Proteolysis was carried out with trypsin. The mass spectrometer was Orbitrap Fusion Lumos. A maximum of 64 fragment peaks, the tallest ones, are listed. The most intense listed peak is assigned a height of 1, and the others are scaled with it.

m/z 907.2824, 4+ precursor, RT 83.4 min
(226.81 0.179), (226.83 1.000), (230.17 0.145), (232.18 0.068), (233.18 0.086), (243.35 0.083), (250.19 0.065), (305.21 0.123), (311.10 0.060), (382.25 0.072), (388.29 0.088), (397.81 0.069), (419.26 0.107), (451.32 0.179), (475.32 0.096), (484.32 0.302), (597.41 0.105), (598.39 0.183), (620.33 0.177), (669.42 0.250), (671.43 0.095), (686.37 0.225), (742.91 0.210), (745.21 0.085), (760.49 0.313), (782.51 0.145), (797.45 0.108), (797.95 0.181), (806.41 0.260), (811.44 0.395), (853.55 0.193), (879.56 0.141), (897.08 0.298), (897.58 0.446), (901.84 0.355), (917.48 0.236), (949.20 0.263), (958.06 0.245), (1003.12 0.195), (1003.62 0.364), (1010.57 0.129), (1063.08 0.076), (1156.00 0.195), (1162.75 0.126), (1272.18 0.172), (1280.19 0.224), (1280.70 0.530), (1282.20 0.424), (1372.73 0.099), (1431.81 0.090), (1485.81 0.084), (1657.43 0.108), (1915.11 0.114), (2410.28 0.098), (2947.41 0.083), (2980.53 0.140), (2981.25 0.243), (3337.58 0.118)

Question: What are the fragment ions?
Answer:
451.32 y1 +K(tmtpro)
598.39 y2 +F
669.42 y3 +A
782.51 y4 +L
853.55 y5 +A
1162.75 y8 +PLV
897.08 y11^2 +PTK(tmtpro)
1003.12 y13^2 +PD
419.26 b1 +(tmtpro)-N
686.37 b6^2
742.91 b7^2 +L
811.44 b8^2 +H
917.48 b10^2 +PD
305.21 whole tag
897.58 y11^2 isotope
1003.62 y13^2 isotope

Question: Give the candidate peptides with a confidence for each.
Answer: (tmtpro)-NEEK(tmtpro)FDLHPDPTK(tmtpro)PLVALAFK(tmtpro) (confidence 99%)

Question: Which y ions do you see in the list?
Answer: y1, y2, y3, y4, y5, y8, y11 and y13.